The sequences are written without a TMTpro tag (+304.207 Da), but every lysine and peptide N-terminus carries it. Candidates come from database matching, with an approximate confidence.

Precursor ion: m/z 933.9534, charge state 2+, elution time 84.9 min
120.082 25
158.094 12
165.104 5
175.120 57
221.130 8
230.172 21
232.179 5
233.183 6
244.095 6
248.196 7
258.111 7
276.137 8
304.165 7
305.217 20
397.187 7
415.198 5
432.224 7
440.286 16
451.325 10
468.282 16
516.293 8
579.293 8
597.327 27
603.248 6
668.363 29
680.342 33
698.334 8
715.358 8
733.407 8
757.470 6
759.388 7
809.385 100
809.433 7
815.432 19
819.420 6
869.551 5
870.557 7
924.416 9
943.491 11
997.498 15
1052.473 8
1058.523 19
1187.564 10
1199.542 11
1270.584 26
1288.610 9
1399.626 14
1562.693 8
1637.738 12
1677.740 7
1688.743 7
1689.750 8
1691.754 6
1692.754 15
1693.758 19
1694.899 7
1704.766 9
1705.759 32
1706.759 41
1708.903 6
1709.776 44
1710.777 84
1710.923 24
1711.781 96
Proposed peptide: YEAFQDETFQER
Probability correct: 0.99
Modifications: only the fixed ones
Formula: C77[13C]7H120N18[15N]2O28
Calculated monoisotopic mass: 1865.8756 Da
Intensity explained: 47%
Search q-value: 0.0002
Measured neutral mass: 1865.892 Da
Residues the ladder does not order: none
Annotated peaks: immonium F = 120.082, y1-NH3 = 158.094, y1 = 175.120, int QD = 244.095, int QE = 258.111, int FQ = 276.137, y2 = 304.165, cleaved tag = 305.217, y3-NH3 = 415.198, y3 = 432.224, a1 = 440.286, b1 = 468.282, y4 = 579.293, b2 = 597.327, b3 = 668.363, y5 = 680.342, y6 = 809.385, b4 = 815.432, y7 = 924.416, b5 = 943.491, y8 = 1052.473, b6 = 1058.523, b7 = 1187.564, y9 = 1199.542, y10 = 1270.584, b8 = 1288.610, y11 = 1399.626

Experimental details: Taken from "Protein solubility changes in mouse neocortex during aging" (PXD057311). In terms of species, the sample is from Mus musculus. Sample conditions: run type: fraction series; material: neocortex; fraction: basic pH fraction 42. Protease: trypsin. Fragmentation by HCD; spectra measured on Orbitrap Exploris 480.